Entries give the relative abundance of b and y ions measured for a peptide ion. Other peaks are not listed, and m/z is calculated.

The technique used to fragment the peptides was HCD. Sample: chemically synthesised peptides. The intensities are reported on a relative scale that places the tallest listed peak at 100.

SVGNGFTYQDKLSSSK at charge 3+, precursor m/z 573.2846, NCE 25
147.113	1	y1
187.108	17	b2
244.129	2	b3
528.272	2	y9²⁺
578.796	5	y10²⁺
652.330	3	y11²⁺
680.841	10	y12²⁺
737.862	7	y13²⁺
766.373	100	y14²⁺
815.907	1	y15²⁺

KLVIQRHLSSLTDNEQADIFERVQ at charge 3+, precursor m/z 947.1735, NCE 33
147.076	40	y1
242.186	23	b2
341.255	34	b3
402.246	46	y3
438.282	6	b7²⁺
454.339	14	b4
494.824	51	b8²⁺
531.289	34	y4
538.340	23	b9²⁺
581.856	43	b10²⁺
638.398	43	b11²⁺
678.357	94	y5
688.922	14	b12²⁺
738.498	17	b6
746.436	69	b13²⁺
791.441	94	y6
803.457	40	b14²⁺
867.979	51	b15²⁺
875.557	14	b7
906.468	94	y7
932.008	23	b16²⁺
977.505	100	y8
988.641	17	b8
1025.040	14	b18²⁺
1105.564	60	y9
1234.606	17	y10
1250.133	14	y21²⁺
1299.667	11	y22²⁺
1348.649	29	y11
1463.676	9	y12

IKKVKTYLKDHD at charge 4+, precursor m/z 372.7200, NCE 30
134.045	28	y1
235.178	1	b4²⁺
242.186	8	b2
257.616	3	y4²⁺
271.104	56	y2
299.226	2	b5²⁺
314.158	8	y5²⁺
386.131	54	y3
395.690	11	y6²⁺
416.231	15	y10³⁺
431.281	16	b7²⁺
446.214	15	y7²⁺
452.278	4	b11³⁺
458.930	100	y11³⁺
469.350	2	b4
487.823	2	b8²⁺
510.261	27	y8²⁺
514.226	60	y4
559.796	33	y9²⁺
623.843	50	y10²⁺
627.310	38	y5
790.373	19	y6
861.556	5	b7
891.421	27	y7
1019.516	8	y8
1118.584	2	y9

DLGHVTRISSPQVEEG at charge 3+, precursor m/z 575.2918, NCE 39
205.082	17	y2
229.118	65	b2
286.140	6	b3
312.161	10	b6²⁺
390.212	12	b7²⁺
423.199	50	b4
446.754	10	b8²⁺
490.270	31	b9²⁺
522.267	25	b5
533.786	83	b10²⁺
582.312	33	b11²⁺
646.341	100	b12²⁺
779.416	15	b7
892.500	8	b8
979.532	10	b9
1066.564	35	b10
1291.675	12	b12

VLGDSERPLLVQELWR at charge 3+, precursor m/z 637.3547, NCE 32
175.119	3	y1
213.160	9	b2
361.198	1	y2
474.282	3	y3
603.325	2	y4
655.391	3	y10²⁺
719.912	1	y11²⁺
731.383	5	y5
763.428	19	y12²⁺
820.941	5	y13²⁺
830.452	3	y6
849.452	100	y14²⁺
905.994	23	y15²⁺
967.521	2	b9
1080.605	1	b10
1153.673	4	y9

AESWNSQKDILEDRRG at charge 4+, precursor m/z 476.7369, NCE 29
194.624	8	y3²⁺
201.087	21	b2
252.138	7	y4²⁺
373.201	2	y6²⁺
388.242	4	y3
429.743	14	y7²⁺
439.569	3	y11³⁺
477.583	10	y12³⁺
487.257	8	y8²⁺
539.609	17	y13³⁺
551.304	7	y9²⁺
568.620	100	y14³⁺
611.634	10	y15³⁺
615.333	6	y10²⁺
658.849	28	y11²⁺
715.871	55	y12²⁺
808.911	3	y13²⁺

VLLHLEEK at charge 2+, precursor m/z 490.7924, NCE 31
147.113	21	y1
213.160	81	b2
276.155	31	y2
326.244	3	b3
328.174	48	y5²⁺
384.716	65	y6²⁺
405.198	17	y3
441.258	52	y7²⁺
463.303	14	b4
518.282	52	y4
576.387	8	b5
655.341	79	y5
705.429	13	b6
768.425	100	y6
834.472	5	b7
881.509	22	y7

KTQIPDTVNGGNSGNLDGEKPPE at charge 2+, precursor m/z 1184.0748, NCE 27
230.150	2	b2
245.113	10	y2
342.166	100	y3
358.208	5	b3
470.261	9	y4
471.293	36	b4
656.325	18	y6
683.372	11	b6
771.352	2	y7
784.420	3	b7
856.416	2	b17²⁺
883.488	8	b8
948.932	6	y19²⁺
949.448	7	b19²⁺
997.531	4	b9
1005.474	3	y20²⁺
1013.495	6	b20²⁺
1055.500	4	y10
1062.022	8	b21²⁺
1069.503	4	y21²⁺
1120.027	5	y22²⁺
1142.532	2	y11
1225.617	2	b12
1370.618	2	y14
1484.661	2	y15

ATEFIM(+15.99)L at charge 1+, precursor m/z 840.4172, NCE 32
173.092	20	b2
279.137	100	y2
302.135	56	b3
392.221	59	y3
449.203	99	b4
539.290	15	y4
562.287	32	b5
668.332	4	y5
709.323	14	b6

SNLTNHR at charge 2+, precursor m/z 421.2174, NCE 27
175.119	21	y1
202.082	80	b2
264.138	3	y4²⁺
312.178	11	y2
315.166	9	b3
320.680	27	y5²⁺
377.701	15	y6²⁺
416.214	2	b4
426.221	40	y3
527.268	100	y4
640.353	69	y5
754.395	3	y6

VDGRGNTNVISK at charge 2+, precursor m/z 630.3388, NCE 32
147.113	23	y1
215.103	4	b2
234.145	81	y2
347.229	24	y3
407.694	22	b8²⁺
428.225	3	b4
446.297	4	y4
457.228	25	b9²⁺
513.770	2	b10²⁺
523.291	100	y10²⁺
557.286	3	b11²⁺
560.340	2	y5
580.805	3	y11²⁺
599.290	2	b6
661.388	1	y6
700.337	5	b7
814.380	44	b8
832.452	4	y8
913.449	68	b9
1026.533	46	b10
1113.565	14	b11

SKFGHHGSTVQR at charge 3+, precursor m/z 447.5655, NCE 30
175.119	8	y1
216.134	16	b2
303.178	3	y2
347.675	4	b6²⁺
363.203	4	b3
376.185	1	b7²⁺
392.707	44	y7²⁺
402.246	4	y3
461.236	24	y8²⁺
489.747	18	y9²⁺
503.294	6	y4
557.283	8	b5
563.281	100	y10²⁺
590.326	14	y5
627.329	2	y11²⁺
647.347	67	y6
784.406	41	y7

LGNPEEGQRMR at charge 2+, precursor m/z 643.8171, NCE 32
171.113	18	b2
175.119	43	y1
285.156	32	b3
306.159	12	y2
324.174	23	y5²⁺
388.695	41	y6²⁺
491.241	6	b9²⁺
501.743	100	y8²⁺
511.251	6	b5
558.764	24	y9²⁺
587.275	31	y10²⁺
640.294	11	b6
647.341	30	y5
776.383	15	y6
905.426	7	y7
981.475	8	b9
1002.479	17	y8
1112.515	11	b10

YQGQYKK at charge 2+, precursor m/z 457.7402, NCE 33
147.113	35	y1
275.208	23	y2
292.129	23	b2
349.151	14	b3
438.271	21	y3
477.209	3	b4
623.351	100	y5
751.410	23	y6